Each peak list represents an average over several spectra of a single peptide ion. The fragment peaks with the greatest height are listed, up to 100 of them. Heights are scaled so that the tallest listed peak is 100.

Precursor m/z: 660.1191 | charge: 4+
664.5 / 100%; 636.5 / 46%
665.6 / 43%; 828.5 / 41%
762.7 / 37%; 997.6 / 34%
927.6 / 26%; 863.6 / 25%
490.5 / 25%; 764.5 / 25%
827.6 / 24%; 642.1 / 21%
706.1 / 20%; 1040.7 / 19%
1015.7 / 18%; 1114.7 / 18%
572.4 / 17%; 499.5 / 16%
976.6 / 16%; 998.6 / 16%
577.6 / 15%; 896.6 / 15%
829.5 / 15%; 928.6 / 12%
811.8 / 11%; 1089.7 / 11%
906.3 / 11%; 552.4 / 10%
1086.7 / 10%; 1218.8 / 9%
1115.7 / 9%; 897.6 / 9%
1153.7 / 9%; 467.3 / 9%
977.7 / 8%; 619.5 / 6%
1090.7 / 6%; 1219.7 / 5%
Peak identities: 572.4 (y4), 828.5 (y6), 927.6 (y7), 1040.7 (y8), 1153.7 (y9), 577.6 (y9(2+)), 642.1 (y10(2+)), 706.1 (y11(2+)), 762.7 (y12(2+)), 906.3 (y15(2+)), 664.5 (b6), 827.6 (b7), 1015.7 (b9), 1114.7 (b10), 997.6 (b9-H2O), 636.5 (a6), 1086.7 (a10), 896.6 (b8-H2O or b16-H2O(2+)), 665.6 (b6+i), 829.5 (y6+i), 928.6 (y7+i), 1115.7 (b10+i)
Leading candidate: RPIPSIYSTVLQELLVQQHLM[Oxidation]R
Match probability: 0.99
Mods: oxidation on M21

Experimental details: The analysed material came from Zea mays. Note that fragmentation was by HCD. Fragments were measured at unit resolution, so match them within 0.5 m/z.